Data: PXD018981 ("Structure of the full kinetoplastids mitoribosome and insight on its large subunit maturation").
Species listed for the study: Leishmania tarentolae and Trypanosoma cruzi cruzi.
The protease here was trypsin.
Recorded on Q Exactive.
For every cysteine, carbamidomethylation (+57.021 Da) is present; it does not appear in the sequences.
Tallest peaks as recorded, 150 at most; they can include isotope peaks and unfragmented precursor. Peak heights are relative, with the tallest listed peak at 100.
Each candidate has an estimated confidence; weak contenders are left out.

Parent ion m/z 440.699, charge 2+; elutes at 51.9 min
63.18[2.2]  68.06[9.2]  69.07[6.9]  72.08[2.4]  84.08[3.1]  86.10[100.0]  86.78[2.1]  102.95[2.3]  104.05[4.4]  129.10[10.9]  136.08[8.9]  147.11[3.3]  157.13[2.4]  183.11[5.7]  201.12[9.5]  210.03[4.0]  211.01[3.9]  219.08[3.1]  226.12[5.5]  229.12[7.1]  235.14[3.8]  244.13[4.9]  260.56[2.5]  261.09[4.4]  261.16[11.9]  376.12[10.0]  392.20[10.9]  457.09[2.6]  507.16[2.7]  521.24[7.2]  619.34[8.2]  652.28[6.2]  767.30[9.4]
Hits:
  LDMEMNK (prob. 0.50)
  IDMEMNK (prob. 0.50)
These differ only by I and L, which have the same mass.
Observed mass: 879.383 Da
Peak identities (top candidate):
imm. K-NH3: 84.08
imm. L/I: 86.10
imm. M: 104.05
y1-H2O: 129.10
y1: 147.11
a2: 201.12
b2: 229.12
y2-NH3: 244.13
internal ME: 261.09
y2: 261.16
internal DME: 376.12
y3: 392.20
y4: 521.24
y5: 652.28
y6: 767.30